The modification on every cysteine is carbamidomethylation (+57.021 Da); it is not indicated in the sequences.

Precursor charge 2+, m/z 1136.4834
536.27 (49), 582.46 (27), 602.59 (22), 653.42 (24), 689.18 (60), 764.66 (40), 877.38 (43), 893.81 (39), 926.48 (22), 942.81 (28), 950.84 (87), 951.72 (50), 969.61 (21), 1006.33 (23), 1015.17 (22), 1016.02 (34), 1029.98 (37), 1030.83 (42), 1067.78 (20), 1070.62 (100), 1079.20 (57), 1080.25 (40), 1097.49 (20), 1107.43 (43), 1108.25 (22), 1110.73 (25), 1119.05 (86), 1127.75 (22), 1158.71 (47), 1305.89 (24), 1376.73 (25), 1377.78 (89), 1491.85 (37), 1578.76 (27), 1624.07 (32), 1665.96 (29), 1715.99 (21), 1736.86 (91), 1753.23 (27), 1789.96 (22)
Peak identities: y6+ at 536.27 | y12++ at 653.42 | y13++ at 689.18 | y8+ at 764.66 | y17++ at 877.38 | y18++ at 950.84 | y19-H2O++ at 1006.33 | y19++ at 1015.17 | y10+ at 1029.98 | y20++ at 1079.20 | b10-NH3+ at 1097.49 | precursor-H2O++ at 1127.75 | y11+ at 1158.71 | y12+ at 1305.89 | y13+ at 1376.73 | y14+ at 1491.85 | y15+ at 1578.76 | y16+ at 1665.96 | b15+ at 1736.86 | y17+ at 1753.23
What it could be:
1. DQEFSSSDAFEHQDISSASGK (99%)
PTMs: none | Calculated monoisotopic mass: 2270.9564 Da | Precursor error: -1.8 ppm | Share of listed intensity explained: 50% | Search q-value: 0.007 | Organism: Mus musculus | Observed mass: 2270.952 Da | Order not fixed by the main ion series: H12-Q13, D14-I15, S16-K21

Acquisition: Sample origin: Mus musculus. Experimental condition: strain: Neuro2A; material: cells; extract: anti-FLAG immunoprecipitate. Digest: trypsin. The instrument in this experiment was LTQ Orbitrap. The fragment scans are low resolution (about ±0.5 m/z).